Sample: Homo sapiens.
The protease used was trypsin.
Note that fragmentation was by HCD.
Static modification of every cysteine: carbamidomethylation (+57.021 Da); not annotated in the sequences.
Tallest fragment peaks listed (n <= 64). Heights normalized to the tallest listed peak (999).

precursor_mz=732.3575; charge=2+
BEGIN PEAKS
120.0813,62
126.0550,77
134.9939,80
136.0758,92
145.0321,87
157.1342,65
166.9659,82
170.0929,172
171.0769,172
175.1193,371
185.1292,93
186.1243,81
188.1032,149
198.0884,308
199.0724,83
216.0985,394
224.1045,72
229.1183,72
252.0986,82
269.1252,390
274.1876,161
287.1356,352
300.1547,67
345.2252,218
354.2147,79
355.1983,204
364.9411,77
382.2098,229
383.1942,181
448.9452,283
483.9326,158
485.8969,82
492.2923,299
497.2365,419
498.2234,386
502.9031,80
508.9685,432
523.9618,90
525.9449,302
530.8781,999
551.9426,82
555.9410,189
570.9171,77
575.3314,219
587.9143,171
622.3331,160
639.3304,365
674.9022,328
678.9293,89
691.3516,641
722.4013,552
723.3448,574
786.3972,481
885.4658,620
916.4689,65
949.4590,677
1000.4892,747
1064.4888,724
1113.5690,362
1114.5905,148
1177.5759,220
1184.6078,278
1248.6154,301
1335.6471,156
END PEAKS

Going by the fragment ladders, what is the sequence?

Precursor m/z 732.3575, charge 2+, neutral mass 1462.700 Da.

The y series is read from the C-terminus and starts from water plus a proton (19.018):
y1 175.1193: +156.1015 = R
y2 274.1876: +99.0683 = V
y3 345.2252: +71.0376 = A
y4 492.2923: +147.0671 = F
y5 639.3304: +147.0381 = M(+15.99)
y6 786.3972: +147.0668 = F
y7 949.4590: +163.0618 = Y
y8 1064.4888: +115.0298 = D
y9 1177.5759: +113.0871 = L/I
y10 1248.6154: +71.0395 = A
y11 1335.6471: +87.0317 = S
Gap from the last y ion to MH+: 128.06 = Q

b ladder as read from the N-terminus, with a proton (1.007) as the base:
b2 216.0985: +215.0912 = a gap that may be N + T, or Q + S (this step gives no order)
b3 287.1356: +71.0371 = A

It matches QSALDYFM(+15.99)FAVR, which is 1462.691 Da by calculation. These steps cannot tell L from I.

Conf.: 99%
What each peak is:
imm. F 120.08
imm. Y 136.08
int(AL-CO) 157.13
y1 175.12
int(AL) 185.13
a2 188.10
b2-H2O 198.09
b2-NH3 199.07
b2 216.10
int(LD) 229.12
b3-H2O 269.13
y2 274.19
b3 287.14
int(ALD) 300.15
y3 345.23
b4-H2O 382.21
b4-NH3 383.19
y4 492.29
b5-H2O 497.24
b5-NH3 498.22
y5-CH4SO 575.33
y5 639.33
y6-CH4SO 722.40
precursor-H2O^2 723.34
y6 786.40
y7-CH4SO 885.47
y7 949.46
y8-CH4SO 1000.49
y8 1064.49
y9-CH4SO 1113.57
y9 1177.58
y10-CH4SO 1184.61
y10 1248.62
y11 1335.65